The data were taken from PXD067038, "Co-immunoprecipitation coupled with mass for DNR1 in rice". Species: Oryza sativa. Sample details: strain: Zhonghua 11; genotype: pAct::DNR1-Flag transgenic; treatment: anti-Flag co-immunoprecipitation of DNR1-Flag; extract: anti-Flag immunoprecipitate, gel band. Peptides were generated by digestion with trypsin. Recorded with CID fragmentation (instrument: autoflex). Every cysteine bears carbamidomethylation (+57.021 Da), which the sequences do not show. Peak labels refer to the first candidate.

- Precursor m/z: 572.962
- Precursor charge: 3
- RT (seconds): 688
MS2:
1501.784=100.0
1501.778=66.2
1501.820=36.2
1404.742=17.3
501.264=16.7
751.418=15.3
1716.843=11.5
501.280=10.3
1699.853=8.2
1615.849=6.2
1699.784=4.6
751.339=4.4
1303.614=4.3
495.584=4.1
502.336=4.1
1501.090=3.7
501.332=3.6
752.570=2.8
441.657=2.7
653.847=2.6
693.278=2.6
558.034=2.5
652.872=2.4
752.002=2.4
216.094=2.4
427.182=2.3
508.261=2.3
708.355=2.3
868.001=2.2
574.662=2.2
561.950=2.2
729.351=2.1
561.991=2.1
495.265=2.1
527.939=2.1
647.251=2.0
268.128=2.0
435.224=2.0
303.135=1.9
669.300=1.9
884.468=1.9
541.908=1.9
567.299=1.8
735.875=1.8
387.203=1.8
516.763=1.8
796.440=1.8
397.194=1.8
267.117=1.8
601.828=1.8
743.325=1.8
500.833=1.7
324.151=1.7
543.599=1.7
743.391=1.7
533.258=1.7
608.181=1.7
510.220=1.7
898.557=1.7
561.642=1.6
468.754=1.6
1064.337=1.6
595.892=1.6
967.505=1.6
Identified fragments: 601.828: y11^2 | 1404.742: y13 +TT | 1501.784: y14 +P | 1615.849: y15 +N | 216.094: b2 +TN | 501.264: y4-NH3 | 567.299: precursor-NH3^3
Rank 1: TNPTTSRPGVSTIEEK
Confidence: 75%
Runners-up: something else [25%]
Precursor neutral mass: 1715.864 Da